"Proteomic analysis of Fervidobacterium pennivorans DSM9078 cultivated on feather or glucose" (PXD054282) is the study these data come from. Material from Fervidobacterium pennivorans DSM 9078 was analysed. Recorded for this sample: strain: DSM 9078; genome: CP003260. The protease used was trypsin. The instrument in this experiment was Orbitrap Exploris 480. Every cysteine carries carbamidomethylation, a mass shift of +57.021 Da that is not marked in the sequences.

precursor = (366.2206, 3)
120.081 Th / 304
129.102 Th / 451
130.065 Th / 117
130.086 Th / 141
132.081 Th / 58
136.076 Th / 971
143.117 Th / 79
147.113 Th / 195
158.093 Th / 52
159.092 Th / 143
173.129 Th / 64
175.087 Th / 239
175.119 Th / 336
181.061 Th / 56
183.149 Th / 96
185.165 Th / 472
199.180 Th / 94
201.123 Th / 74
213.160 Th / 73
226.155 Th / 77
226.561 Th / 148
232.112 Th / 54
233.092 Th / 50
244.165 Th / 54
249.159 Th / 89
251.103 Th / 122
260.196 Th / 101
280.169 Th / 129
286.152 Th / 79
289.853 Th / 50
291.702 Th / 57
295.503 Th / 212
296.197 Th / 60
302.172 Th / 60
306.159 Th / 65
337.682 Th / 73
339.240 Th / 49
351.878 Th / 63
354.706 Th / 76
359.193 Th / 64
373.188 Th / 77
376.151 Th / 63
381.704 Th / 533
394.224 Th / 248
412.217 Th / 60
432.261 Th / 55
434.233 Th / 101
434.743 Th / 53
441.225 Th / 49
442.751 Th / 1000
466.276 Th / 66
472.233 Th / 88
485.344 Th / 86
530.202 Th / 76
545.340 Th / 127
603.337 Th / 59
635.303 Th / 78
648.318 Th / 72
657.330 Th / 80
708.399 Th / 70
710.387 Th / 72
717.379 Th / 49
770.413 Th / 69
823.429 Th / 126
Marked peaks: 175.119: y1+, 280.169: y4++, 337.682: y5++, 394.224: y6++, 442.751: y7++, 295.503: y7+++, 213.160: b2+, 158.093: y1-NH3+, 286.152: y2-H2O+, 657.330: y5-NH3+, 770.413: y6-NH3+, 434.233: y7-NH3++, 185.165: a2+, 710.387: internal PLDRVE
Likeliest peptide: LVPLDRVER
Assignment confidence: confident, 99%
Also possible: n/a
Modifications: none
Mass error: -0.1 ppm
Bond coverage: 5 of 8
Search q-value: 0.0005
Precursor neutral mass: 1095.640 Da
Residues whose order the peaks leave open: L1-V2, R6-E8